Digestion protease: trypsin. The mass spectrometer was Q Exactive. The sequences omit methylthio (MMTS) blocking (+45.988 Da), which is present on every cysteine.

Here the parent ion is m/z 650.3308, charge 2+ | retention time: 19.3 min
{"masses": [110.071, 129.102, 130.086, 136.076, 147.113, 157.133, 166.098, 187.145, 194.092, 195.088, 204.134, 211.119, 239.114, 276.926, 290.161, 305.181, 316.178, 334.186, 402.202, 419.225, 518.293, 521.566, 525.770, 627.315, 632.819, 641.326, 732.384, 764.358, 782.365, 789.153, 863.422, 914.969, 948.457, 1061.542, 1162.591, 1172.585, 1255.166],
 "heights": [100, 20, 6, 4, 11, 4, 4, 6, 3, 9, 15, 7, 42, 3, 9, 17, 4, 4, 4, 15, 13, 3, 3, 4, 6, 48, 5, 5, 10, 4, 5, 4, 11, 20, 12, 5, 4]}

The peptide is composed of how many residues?
Its length is 12 residues.

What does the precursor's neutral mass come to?
Take the m/z, subtract 1.00728, multiply what remains by 2, and you get 1298.647 Da.

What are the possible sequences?
HTLTDVDVNTGK (very high)

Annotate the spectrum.
imm H at 110.07; y1-H2O at 129.10; y1-NH3 at 130.09; y1 at 147.11; y2 at 204.13; a2 at 211.12; b2 at 239.11; y3 at 305.18; b3-H2O at 334.19; y4-NH3 at 402.20; y4 at 419.23; y5 at 518.29; precursor-H2O++ at 641.33; y7 at 732.38; b7-H2O at 764.36; b7 at 782.37; b8-H2O at 863.42; y9 at 948.46; y10 at 1061.54; y11 at 1162.59

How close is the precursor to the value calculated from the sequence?
Calculated m/z: 650.3306; error: +0.3 ppm.

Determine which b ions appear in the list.
b2 and b7.